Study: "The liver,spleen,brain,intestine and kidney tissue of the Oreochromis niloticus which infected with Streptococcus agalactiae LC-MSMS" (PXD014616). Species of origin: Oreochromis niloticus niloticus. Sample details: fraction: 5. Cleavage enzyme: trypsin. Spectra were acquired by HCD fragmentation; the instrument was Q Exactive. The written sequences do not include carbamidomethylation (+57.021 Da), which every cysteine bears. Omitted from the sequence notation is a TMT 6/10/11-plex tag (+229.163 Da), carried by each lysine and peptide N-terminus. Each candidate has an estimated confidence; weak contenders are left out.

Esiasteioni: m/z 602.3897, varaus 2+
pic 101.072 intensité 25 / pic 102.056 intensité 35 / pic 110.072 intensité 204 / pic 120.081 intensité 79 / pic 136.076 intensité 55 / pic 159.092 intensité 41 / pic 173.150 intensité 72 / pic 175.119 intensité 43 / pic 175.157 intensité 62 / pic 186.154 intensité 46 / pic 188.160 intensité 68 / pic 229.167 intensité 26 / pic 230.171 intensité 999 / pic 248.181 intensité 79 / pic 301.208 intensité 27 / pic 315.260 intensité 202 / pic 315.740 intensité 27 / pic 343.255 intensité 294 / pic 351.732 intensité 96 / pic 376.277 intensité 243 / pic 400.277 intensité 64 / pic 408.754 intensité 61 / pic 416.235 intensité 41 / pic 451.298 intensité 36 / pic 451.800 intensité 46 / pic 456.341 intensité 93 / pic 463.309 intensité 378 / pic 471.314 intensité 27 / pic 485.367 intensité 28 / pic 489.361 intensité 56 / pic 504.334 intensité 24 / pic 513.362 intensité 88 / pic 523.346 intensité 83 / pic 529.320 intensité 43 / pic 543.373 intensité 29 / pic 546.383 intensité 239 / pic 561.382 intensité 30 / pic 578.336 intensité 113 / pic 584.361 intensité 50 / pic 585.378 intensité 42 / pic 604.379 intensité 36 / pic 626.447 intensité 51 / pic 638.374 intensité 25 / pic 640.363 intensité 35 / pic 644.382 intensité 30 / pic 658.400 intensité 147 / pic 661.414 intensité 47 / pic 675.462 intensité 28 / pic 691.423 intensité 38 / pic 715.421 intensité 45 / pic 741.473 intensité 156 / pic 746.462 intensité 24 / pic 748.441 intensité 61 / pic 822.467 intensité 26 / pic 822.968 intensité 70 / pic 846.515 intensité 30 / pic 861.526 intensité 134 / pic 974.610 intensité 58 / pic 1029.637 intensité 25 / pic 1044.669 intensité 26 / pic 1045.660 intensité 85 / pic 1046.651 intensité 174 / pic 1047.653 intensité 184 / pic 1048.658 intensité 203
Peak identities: tag ion 230.171, a1 315.260, b1 343.255, y1 376.277, b2 456.341, y2 489.361, b3 543.373, y3 546.383, y4-NH3 644.382, b4 658.400, y4 661.414, b5 715.421, y5 748.441, y6 861.526
Best match: LLSDGLK (confidence 0.65); IISDGLK (confidence 0.30)
Leucine and isoleucine cannot be told apart here.